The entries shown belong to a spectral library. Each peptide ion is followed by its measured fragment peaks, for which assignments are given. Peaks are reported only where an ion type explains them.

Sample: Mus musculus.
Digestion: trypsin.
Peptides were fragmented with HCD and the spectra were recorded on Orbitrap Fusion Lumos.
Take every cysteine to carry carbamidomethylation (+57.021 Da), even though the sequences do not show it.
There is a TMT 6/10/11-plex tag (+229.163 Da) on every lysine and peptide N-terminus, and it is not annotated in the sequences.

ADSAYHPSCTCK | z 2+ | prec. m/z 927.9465
230.170 24 intact tag
235.119 2 HP internal
273.212 3 a1
301.130 2 YH internal
301.207 5 b1
376.275 7 y1
416.234 23 b2
475.272 2 a3
491.238 2 y6++
503.266 12 b3
536.306 7 y2
546.308 8 a4
550.762 2 y7-H2O++
556.293 1 b4-H2O
574.303 31 b4
637.354 5 y3
709.371 19 a5
737.366 47 b5
797.384 5 y4
846.430 21 a6
866.406 2 y5-H2O
874.424 33 b6
884.415 14 y5
918.944 3 precursor-H2O++
963.458 6 y6-H2O
971.475 2 b7
981.468 100 y6
1100.517 5 y7-H2O
1118.526 13 y7
1281.591 8 y8
1301.578 1 b10-H2O
1352.626 2 y9
1439.655 8 y10
1479.625 2 b11
1554.685 4 y11
Confidence in the match: near certain

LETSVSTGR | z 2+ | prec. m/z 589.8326
158.092 20 y1-NH3
175.119 31 y1
215.113 10 y2-NH3
230.170 100 intact tag
315.259 14 a1
316.161 9 y3-NH3
343.254 12 b1
403.194 6 y4-NH3
472.297 16 b2
573.344 9 b3
660.377 31 b4
707.367 19 y7
759.443 12 b5
836.409 9 y8
Confidence in the match: near certain